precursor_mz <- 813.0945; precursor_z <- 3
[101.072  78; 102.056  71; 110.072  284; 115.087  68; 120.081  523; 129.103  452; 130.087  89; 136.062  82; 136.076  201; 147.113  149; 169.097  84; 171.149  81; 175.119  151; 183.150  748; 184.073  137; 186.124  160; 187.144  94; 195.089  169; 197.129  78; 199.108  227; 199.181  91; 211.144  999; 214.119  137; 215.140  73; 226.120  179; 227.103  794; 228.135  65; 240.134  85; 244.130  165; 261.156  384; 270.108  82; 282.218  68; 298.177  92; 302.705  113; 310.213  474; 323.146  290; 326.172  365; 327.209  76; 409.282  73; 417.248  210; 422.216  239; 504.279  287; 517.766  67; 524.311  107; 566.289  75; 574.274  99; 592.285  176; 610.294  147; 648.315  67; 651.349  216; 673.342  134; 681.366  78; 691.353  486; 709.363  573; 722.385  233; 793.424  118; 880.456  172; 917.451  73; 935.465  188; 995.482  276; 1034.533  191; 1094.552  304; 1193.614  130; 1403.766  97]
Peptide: GHQVSTVPEVPLVVDSAAFSGVNK - 0.99
Mods: none; Elemental formula: C108H173N29O35; Calculated monoisotopic mass: 2436.2649 Da; Matched intensity: 85%; Cleavages seen: 19 of 23; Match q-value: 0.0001; Source protein: 60S ribosomal protein L4-A (NCU03757, Q1K7B7); Protein's organism: Neurospora crassa; Neutral mass: 2436.262 Da; Residues the ladder does not order: G1-H2, S5-T6, P8-E9, G21-V22
Annotation: 101.07 [imm Q], 102.06 [imm E], 110.07 [imm H], 120.08 [imm F], 129.10 [y1-H2O], 130.09 [y1-NH3], 147.11 [y1], 183.15 [internal-PL-CO], 186.12 [internal-VN-CO], 195.09 [b2], 197.13 [internal-VP], 199.11 [internal-PE-CO], 211.14 [internal-PL], 214.12 [internal-VN], 227.10 [internal-PE], 228.14 [internal-QV], 244.13 [y2-NH3], 261.16 [y2], 298.18 [internal-TVP], 310.21 [internal-VPL], 323.15 [b3], 326.17 [y6^2], 409.28 [internal-VPLV], 417.25 [y4], 422.22 [b4], 504.28 [y5], 517.77 [b10^2], 524.31 [internal-PLVVD], 566.29 [b11^2], 592.29 [b6-H2O], 610.29 [b6], 651.35 [y6], 681.37 [a7], 691.35 [b7-H2O], 709.36 [b7], 722.39 [y7], 793.42 [y8], 880.46 [y9], 917.45 [b9-H2O], 935.47 [b9], 995.48 [y10], 1034.53 [b10], 1094.55 [y11], 1193.61 [y12], 1403.77 [y14]

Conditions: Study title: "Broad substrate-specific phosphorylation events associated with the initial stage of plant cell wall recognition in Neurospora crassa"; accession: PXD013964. The analysed material came from Neurospora crassa. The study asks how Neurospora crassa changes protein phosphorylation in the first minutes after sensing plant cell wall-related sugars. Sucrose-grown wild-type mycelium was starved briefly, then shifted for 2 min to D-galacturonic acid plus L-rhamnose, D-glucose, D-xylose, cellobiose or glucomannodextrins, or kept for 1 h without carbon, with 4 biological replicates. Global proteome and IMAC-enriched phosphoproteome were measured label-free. The sample: strain: FGSC 2489; genotype: wild type; medium: Vogel's salts, pre-grown on 2% sucrose; treatment: D-xylose; dose: 2 mM; time: 2 minute; extract: IMAC phosphopeptide enrichment. Proteolytic enzyme: trypsin. The instrument used was Q Exactive.